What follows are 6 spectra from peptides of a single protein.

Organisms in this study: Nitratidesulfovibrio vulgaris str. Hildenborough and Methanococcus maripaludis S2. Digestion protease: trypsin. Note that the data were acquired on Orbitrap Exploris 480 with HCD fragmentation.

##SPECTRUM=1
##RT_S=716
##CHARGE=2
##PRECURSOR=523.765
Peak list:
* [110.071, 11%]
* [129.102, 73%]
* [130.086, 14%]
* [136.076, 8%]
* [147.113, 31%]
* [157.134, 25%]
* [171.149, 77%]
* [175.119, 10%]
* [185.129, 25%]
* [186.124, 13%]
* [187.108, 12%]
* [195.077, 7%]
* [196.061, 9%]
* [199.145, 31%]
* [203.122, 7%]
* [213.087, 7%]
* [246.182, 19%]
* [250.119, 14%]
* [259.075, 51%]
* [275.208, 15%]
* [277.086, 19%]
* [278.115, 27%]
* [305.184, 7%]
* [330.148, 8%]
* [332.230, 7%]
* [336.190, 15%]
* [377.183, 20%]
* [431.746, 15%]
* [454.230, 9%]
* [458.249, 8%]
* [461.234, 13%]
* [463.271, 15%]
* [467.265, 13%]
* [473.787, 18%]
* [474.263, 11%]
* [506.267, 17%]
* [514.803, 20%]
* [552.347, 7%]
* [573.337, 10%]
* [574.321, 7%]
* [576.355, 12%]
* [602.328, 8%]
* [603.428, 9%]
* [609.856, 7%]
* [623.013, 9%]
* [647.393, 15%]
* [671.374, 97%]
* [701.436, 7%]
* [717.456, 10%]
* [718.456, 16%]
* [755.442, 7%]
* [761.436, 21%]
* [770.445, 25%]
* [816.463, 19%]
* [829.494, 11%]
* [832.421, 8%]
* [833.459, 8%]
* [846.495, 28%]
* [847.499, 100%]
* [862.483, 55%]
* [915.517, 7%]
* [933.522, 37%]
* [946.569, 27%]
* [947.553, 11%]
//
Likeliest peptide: EM[Oxidation]VPINEAK
Conf.: 99%
Fragment assignments:
- y1-H2O, 129.102
- y1-NH3, 130.086
- y1, 147.113
- b2-CH4SO, 213.087
- b2-H2O, 259.075
- b2, 277.086
- y6²⁺, 336.190
- PINE internal, 454.230
- y4, 461.234
- y5, 574.321
- y6, 671.374
- y7, 770.445

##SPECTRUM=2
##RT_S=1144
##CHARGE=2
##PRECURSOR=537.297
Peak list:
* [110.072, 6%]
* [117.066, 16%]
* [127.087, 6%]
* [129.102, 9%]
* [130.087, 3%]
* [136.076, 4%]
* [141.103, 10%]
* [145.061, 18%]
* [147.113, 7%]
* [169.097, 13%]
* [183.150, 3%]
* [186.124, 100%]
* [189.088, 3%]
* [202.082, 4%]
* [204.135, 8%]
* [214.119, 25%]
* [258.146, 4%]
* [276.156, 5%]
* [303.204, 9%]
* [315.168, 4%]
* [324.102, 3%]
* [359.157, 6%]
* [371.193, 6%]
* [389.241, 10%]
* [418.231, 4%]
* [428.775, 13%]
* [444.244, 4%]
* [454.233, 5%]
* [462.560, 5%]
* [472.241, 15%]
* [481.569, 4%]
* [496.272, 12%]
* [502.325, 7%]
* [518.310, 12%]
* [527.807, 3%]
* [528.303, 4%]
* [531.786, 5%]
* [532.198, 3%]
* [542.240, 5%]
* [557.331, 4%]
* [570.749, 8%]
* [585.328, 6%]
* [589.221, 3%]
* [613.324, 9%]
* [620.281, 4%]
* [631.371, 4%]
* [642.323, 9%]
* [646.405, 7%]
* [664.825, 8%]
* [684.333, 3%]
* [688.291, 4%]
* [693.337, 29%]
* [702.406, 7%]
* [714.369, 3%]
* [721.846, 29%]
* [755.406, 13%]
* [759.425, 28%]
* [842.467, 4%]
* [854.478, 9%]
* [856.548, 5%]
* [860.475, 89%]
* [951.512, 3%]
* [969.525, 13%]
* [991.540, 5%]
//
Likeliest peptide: NVTGAELIEK
Conf.: 99%
Fragment assignments:
- y1-H2O, 129.102
- y1-NH3, 130.087
- y1, 147.113
- a2, 186.124
- b2, 214.119
- y2-H2O, 258.146
- y2, 276.156
- b3, 315.168
- TGAE internal, 359.157
- GAEL internal, 371.193
- y3, 389.241
- y4, 502.325
- y5, 631.371
- y6, 702.406
- y7, 759.425
- y8-H2O, 842.467
- y8, 860.475

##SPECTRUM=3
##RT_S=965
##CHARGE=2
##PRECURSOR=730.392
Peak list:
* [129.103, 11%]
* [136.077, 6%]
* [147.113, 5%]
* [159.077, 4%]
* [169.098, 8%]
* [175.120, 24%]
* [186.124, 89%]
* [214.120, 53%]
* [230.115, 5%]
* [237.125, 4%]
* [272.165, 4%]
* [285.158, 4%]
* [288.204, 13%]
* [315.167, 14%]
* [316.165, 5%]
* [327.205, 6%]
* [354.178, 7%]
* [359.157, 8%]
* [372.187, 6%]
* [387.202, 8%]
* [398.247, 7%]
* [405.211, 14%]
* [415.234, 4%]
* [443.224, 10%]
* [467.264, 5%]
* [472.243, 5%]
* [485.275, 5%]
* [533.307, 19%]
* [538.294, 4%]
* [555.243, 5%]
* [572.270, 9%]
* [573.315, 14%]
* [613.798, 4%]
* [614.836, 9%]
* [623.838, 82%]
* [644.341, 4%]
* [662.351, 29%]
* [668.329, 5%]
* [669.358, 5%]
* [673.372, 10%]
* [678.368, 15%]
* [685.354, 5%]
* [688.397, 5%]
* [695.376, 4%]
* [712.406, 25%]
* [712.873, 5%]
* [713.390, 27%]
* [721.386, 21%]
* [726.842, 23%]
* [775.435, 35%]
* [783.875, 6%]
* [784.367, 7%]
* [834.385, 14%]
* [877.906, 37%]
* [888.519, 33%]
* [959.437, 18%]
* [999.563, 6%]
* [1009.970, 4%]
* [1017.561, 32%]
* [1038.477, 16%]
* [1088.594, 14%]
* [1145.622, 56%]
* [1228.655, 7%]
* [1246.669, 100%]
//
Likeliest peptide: NVTGAELIEKGGGSK
Conf.: 99%
Fragment assignments:
- y1-H2O, 129.103
- y1, 147.113
- TG internal, 159.077
- a2, 186.124
- b2, 214.120
- TGA internal, 230.115
- b3, 315.167
- b4-H2O, 354.178
- TGAE internal, 359.157
- b4, 372.187
- y5-H2O, 387.202
- y5, 405.211
- a5, 415.234
- b5, 443.224
- y6, 533.307
- b6-NH3, 555.243
- b6, 572.270
- y12²⁺, 573.315
- y13-H2O²⁺, 614.836
- y13²⁺, 623.838
- y7-H2O, 644.341
- y7, 662.351
- b7-NH3, 668.329
- y14²⁺, 673.372
- b7, 685.354
- precursor-H2O²⁺, 721.386
- y8, 775.435
- y9, 888.519
- y10, 1017.561
- y11, 1088.594
- y12, 1145.622
- y13-H2O, 1228.655
- y13, 1246.669

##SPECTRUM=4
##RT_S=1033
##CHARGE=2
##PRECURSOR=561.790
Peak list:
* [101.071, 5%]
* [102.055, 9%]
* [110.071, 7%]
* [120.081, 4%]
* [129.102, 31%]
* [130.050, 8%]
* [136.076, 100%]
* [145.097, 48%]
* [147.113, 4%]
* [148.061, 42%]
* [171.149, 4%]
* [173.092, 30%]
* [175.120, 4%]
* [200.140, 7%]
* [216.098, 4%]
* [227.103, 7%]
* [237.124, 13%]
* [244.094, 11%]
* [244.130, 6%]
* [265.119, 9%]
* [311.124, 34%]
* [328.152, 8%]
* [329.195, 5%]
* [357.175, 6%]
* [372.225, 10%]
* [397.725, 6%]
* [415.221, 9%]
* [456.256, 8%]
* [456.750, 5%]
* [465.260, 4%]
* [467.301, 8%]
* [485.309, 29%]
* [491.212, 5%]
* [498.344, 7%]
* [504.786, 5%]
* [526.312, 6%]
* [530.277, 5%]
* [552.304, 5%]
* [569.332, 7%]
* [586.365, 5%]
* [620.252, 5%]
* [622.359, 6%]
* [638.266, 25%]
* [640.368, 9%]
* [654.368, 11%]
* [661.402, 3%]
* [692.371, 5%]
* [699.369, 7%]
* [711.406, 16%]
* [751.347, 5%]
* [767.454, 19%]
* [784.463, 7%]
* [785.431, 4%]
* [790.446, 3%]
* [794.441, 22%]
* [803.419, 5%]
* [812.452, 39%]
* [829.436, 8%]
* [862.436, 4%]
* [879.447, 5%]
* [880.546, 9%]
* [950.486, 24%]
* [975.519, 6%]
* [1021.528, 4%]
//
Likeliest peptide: TAAKLPETYE
Conf.: 99%
Fragment assignments:
- imm E, 102.055
- y1-H2O, 130.050
- imm Y, 136.076
- a2, 145.097
- y1, 148.061
- b2, 173.092
- AK internal, 200.140
- PE internal, 227.103
- TY-CO internal, 237.124
- b3, 244.130
- TY internal, 265.119
- y2, 311.124
- PET internal, 328.152
- b4, 372.225
- b8-H2O²⁺, 397.725
- b5-H2O, 467.301
- b5, 485.309
- PETY internal, 491.212
- y5-H2O, 620.252
- y5, 638.266
- b7, 711.406
- y6, 751.347
- a8, 784.463
- b8-H2O, 794.441
- b8, 812.452
- y7, 879.447
- y8, 950.486
- b9, 975.519
- y9, 1021.528
Probably co-isolated: NEILQIHTR [z=2] - y1 175.120, b2 244.094, b3 357.175, y4 526.312, y5 654.368, y6 767.454

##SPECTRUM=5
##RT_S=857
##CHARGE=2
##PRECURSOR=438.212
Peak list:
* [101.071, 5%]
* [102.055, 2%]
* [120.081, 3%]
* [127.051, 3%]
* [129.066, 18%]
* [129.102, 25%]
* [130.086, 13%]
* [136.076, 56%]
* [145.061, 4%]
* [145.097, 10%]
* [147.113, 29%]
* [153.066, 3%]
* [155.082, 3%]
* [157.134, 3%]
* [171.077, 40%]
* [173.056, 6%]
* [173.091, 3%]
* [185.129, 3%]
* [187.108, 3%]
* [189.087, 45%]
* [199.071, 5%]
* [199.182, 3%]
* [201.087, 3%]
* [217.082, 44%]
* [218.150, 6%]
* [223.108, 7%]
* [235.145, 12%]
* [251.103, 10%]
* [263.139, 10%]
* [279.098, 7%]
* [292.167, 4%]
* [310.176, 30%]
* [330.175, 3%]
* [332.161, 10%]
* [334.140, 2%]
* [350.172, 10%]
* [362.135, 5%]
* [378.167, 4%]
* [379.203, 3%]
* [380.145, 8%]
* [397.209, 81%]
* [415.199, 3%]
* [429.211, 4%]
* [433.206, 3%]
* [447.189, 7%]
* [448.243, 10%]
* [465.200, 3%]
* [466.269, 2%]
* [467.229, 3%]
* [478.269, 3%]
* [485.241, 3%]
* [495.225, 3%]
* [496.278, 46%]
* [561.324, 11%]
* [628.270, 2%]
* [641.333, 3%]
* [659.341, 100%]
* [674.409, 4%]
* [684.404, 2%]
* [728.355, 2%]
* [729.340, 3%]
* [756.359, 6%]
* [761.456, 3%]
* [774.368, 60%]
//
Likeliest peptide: TDYVSYK
Conf.: 99%
Fragment assignments:
- y1-H2O, 129.102
- y1-NH3, 130.086
- imm Y, 136.076
- y1, 147.113
- VS internal, 187.108
- a2, 189.087
- b2-H2O, 199.071
- b2, 217.082
- SY-CO internal, 223.108
- YV-CO internal, 235.145
- SY internal, 251.103
- YV internal, 263.139
- DY internal, 279.098
- y2-H2O, 292.167
- y2, 310.176
- y5²⁺, 330.175
- YVS-H2O internal, 332.161
- YVS internal, 350.172
- b3-H2O, 362.135
- DYV internal, 378.167
- b3, 380.145
- y3, 397.209
- precursor-H2O²⁺, 429.211
- DYVS internal, 465.200
- y4-H2O, 478.269
- y4, 496.278
- y5-H2O, 641.333
- y5, 659.341
- y6-H2O, 756.359
- y6, 774.368

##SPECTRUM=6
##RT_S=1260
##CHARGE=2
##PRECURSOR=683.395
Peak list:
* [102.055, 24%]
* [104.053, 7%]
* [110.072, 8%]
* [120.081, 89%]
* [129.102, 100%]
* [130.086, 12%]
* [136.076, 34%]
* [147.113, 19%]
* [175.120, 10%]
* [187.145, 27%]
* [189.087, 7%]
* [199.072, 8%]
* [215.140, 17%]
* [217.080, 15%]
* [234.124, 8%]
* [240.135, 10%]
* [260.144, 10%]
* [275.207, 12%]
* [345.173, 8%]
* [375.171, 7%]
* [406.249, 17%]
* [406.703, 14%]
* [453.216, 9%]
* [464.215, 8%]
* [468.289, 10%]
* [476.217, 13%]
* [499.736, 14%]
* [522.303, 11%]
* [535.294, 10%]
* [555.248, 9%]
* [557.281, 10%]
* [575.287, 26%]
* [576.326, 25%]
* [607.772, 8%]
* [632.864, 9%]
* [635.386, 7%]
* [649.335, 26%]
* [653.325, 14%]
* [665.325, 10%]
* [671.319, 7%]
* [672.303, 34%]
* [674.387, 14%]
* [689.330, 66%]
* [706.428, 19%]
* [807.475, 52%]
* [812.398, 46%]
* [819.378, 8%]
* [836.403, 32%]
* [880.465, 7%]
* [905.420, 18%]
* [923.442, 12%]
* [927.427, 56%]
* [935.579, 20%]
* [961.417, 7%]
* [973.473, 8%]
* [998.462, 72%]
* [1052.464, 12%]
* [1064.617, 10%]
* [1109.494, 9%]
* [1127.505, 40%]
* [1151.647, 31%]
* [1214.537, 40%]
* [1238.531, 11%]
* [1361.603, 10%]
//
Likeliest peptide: TLSEKTAIAIYR
Conf.: 99%
Fragment assignments:
- imm E, 102.055
- imm Y, 136.076
- y1, 175.120
- a2, 187.145
- b2, 215.140
- y8²⁺, 468.289
- y4, 522.303
- y10²⁺, 576.326
- y11²⁺, 632.864
- y5, 635.386
- precursor-H2O²⁺, 674.387
- y6, 706.428
- y7, 807.475
- y8, 935.579
- y9, 1064.617
- y10, 1151.647

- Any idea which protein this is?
  TiaS-like TCKD domain-containing protein (MMP1593, Q6LWW1, Methanococcus maripaludis).

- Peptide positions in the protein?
  TDYVSYK (2-8), NVTGAELIEK (111-120), NVTGAELIEKGGGSK (111-125), TLSEKTAIAIYR (221-232), EMVPINEAK (250-258), TAAKLPETYE (292-301).

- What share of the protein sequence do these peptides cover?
  53 of 301 residues, which is 18%.